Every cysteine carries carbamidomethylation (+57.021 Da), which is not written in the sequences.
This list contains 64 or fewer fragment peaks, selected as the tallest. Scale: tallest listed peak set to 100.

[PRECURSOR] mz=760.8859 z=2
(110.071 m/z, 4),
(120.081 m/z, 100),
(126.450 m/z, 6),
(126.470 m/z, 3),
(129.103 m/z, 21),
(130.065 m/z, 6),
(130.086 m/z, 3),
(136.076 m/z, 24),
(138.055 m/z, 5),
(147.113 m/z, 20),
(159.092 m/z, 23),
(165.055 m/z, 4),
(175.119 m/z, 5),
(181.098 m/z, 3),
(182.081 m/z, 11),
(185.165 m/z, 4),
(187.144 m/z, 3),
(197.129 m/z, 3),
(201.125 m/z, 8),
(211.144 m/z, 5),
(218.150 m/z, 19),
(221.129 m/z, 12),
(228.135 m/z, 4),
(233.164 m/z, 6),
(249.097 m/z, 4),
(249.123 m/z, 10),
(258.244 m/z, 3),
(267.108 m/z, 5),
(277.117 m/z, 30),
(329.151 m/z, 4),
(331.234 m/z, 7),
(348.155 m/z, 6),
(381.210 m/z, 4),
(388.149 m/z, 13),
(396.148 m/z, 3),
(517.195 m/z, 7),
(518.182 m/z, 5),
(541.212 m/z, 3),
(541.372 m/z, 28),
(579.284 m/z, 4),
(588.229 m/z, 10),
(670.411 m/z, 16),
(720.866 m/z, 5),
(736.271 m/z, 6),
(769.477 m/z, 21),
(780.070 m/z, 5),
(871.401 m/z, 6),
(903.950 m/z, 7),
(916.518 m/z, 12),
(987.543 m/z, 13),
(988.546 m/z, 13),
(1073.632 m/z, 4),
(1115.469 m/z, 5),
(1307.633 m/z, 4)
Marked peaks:
ion	m/z
y1	147.113
y2	218.150
y3	331.234
y5	541.372
y6	670.411
y7	769.477
y8	916.518
y1-H2O	129.103
y1-NH3	130.086
y2-NH3	201.125
b3-NH3	388.149
b4-NH3	517.195
b5-NH3	588.229
int. PL	211.144
int. EF-CO	249.123
int. EF	277.117
int. FEA	348.155
imm F	120.081
Proposed peptide: QEFEAM(ox)VEPLLAK
ID confidence: 0.99
Modifications: oxidation on M6
Source protein: Heat shock protein Hsp88 (SMACR_01721, A0A8S8ZYJ1)
Position in protein: 302-314
Organism: Sordaria macrospora
Measured neutral mass: 1519.757 Da
Residues whose order the peaks leave open: Q1-A5, P9-L10

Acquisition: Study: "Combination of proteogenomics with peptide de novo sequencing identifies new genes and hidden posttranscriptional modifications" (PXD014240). The sample comes from Sordaria macrospora. Conditions of this sample: strain: R19027 (wild type); genotype: wild type; genome: PRJNA391581; material: mycelium; time: 7 days; medium: BMM liquid medium; method: trypsin digestion, pH 8. Protein cleavage by trypsin.